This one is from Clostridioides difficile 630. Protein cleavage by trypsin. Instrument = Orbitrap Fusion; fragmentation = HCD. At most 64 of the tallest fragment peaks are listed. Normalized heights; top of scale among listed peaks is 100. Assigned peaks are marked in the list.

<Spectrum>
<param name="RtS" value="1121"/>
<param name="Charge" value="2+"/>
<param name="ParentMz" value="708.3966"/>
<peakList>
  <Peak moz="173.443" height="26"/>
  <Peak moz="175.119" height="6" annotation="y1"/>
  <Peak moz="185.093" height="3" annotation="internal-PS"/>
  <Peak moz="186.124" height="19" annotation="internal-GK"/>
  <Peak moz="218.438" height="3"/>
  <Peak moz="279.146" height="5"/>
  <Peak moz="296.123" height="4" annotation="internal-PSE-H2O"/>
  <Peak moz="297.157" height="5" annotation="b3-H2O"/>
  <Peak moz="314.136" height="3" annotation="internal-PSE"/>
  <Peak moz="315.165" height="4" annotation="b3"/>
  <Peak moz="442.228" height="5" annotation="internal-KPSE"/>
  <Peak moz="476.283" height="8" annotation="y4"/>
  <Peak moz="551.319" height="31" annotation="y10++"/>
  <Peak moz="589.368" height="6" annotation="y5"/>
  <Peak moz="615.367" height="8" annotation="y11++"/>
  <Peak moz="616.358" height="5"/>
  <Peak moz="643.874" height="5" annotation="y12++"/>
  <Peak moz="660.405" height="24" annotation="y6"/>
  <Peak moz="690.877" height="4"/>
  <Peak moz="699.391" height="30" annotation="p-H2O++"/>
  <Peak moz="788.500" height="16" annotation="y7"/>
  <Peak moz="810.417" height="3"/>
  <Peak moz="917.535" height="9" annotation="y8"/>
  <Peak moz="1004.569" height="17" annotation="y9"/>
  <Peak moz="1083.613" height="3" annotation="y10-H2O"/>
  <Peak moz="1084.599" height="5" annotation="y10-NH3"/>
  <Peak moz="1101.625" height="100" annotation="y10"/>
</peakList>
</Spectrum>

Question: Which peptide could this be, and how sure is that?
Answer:
* EGKPSEKAILTSR, confident, 99%

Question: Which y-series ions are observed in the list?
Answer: y1, y4, y5, y6, y7, y8, y9, y10, y11 and y12.